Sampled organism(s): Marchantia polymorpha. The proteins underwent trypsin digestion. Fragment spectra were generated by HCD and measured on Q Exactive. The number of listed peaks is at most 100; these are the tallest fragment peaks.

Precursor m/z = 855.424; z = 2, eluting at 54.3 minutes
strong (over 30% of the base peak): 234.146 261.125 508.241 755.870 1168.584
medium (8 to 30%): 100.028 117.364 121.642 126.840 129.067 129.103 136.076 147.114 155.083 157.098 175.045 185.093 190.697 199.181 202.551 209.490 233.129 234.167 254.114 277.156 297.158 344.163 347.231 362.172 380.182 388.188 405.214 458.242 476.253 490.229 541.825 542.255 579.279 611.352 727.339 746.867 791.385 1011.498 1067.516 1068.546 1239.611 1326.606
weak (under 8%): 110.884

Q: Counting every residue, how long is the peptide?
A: It contains 19 residues.

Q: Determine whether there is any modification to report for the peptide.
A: Negative.

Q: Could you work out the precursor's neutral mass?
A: Neutral mass = 2 × (m/z − 1.00728) = 1708.833 Da.

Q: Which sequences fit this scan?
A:
1. AGAPSSATGSSGADFVISK | 0.99

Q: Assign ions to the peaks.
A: b2+ (129.067), y1-H2O+ (129.103), y1+ (147.114), y2+ (234.146), b4+ (297.158), y3+ (347.231), int DFV (362.172), b7+ (542.255), y16-H2O++ (746.867), y16++ (755.870), y17++ (791.385), y11+ (1067.516), y12+ (1168.584), y13+ (1239.611)

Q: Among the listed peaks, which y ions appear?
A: y1, y2, y3, y11, y12, y13, y16 and y17.

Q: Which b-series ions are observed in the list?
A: b2, b4 and b7.

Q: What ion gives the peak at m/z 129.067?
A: m/z 129.067 is assigned as b2+, that is, the first 2 residues (AG), charge 1+.

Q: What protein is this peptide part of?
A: NADH:ubiquinone oxidoreductase-like 20kDa subunit domain-containing protein (AXG93_3102s1310, A0A176W8G8), residues 46 to 64.